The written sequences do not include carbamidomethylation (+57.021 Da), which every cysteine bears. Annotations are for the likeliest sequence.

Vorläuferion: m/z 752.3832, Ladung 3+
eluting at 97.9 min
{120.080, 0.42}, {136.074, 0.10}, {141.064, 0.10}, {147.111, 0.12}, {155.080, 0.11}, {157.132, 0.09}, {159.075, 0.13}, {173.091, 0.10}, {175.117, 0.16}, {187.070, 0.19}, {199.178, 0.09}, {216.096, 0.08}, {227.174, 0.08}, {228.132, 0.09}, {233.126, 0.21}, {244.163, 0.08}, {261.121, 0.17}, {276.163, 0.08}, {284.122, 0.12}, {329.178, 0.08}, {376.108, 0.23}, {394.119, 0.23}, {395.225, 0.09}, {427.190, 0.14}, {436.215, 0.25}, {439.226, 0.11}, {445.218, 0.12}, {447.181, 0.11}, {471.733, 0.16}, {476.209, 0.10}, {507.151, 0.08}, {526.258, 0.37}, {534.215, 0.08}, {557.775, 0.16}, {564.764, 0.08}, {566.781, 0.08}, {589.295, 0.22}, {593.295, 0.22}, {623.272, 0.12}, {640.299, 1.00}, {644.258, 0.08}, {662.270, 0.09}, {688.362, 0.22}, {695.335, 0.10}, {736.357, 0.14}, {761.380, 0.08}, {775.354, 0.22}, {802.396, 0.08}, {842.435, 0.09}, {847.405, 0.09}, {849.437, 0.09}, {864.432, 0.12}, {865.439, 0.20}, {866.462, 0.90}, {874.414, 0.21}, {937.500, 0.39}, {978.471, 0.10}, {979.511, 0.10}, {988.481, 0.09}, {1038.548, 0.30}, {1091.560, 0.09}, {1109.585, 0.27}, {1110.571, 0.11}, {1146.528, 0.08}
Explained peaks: 175.117 (y1); 276.163 (y2); 439.226 (y3); 526.258 (y4); 640.299 (y5); 866.462 (y7); 937.500 (y8); 1038.548 (y9); 1109.585 (y10); 187.070 (b2); 284.122 (b3); 447.181 (b4); 534.215 (b5); 662.270 (b6); 775.354 (b7); 874.414 (b8); 1146.528 (b11); 623.272 (y5-NH3); 736.357 (y6-NH3); 849.437 (y7-NH3); 1091.560 (y10-H2O); 644.258 (b6-H2O); 159.075 (a2); 155.080 (int. AT-H2O); 173.091 (int. AT); 199.178 (int. IL-CO); 216.096 (int. SQ); 227.174 (int. IL); 228.132 (int. LN); 233.126 (int. PY-CO); 261.121 (int. PY); 329.178 (int. SQL); 476.209 (int. PYSQ); 589.295 (int. PYSQL); 688.362 (int. PYSQLV); 136.074 (imm. Y)
Peptide: ADPYSQLVNSAATAILNSYTR
Confidence: 99%
Molecular formula: C98H155N27O34
Calculated monoisotopic mass: 2254.1230 Da
Precursor mass error: +2.1 ppm
Matched intensity: 65%
Measured neutral mass: 2254.128 Da
Residues whose order the peaks leave open: A1-D2, N9-A11

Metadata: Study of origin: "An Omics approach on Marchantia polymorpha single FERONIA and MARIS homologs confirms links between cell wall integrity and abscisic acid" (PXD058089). Species: Marchantia polymorpha. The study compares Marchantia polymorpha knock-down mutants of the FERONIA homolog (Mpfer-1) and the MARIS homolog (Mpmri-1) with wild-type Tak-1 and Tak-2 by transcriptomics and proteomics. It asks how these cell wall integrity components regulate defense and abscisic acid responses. Experimental condition: run type: fraction series; material: thallus with rhizoids; pooled conditions: Tak-1, Tak-2, Mpfer-1, Mpmri-1; extract: strong cation exchange fractionation; fraction: SCX fraction 7. Enzyme used for proteolysis: trypsin. Run on Q Exactive Plus, fragmented with HCD.